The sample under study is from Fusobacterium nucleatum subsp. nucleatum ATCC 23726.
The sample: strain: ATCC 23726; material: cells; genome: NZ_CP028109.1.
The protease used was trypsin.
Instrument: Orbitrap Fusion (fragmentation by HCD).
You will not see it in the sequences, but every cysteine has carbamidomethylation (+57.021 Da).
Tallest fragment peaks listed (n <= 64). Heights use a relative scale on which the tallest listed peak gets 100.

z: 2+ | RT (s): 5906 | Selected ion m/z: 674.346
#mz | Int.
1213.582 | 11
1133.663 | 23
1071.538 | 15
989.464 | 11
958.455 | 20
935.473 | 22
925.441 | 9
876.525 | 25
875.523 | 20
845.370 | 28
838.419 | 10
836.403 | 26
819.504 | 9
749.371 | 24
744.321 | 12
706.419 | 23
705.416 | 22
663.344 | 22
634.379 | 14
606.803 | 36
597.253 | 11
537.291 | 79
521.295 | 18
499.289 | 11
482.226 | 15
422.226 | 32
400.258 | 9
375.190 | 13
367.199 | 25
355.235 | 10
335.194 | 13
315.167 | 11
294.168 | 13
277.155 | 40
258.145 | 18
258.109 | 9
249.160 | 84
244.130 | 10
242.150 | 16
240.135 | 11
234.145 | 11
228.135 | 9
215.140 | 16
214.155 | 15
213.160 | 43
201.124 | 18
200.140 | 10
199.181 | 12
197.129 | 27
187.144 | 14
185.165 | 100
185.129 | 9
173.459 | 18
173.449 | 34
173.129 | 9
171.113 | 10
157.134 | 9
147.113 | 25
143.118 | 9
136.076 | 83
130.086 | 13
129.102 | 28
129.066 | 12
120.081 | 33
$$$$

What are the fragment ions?
a2 (249.160), imm Y (136.076), b2 (277.155), imm F (120.081), y7 (845.370), y1-H2O (129.102), y1 (147.113), y3 (367.199), y8 (958.455), y4 (482.226), y9 (1071.538), y1-NH3 (130.086), y6 (744.321), y5 (597.253)

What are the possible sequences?
YIILTFDDGYK
Estimated confidence: confident, 99%
Another precursor seems to contribute: VLSGLGIAIVSTSK, 2+, precursor 672.91. Ions: b2 (213.160), y2 (234.145), y3 (335.194), y4 (422.226), y5 (521.295), y6 (634.379), y7 (705.416), y9 (875.523)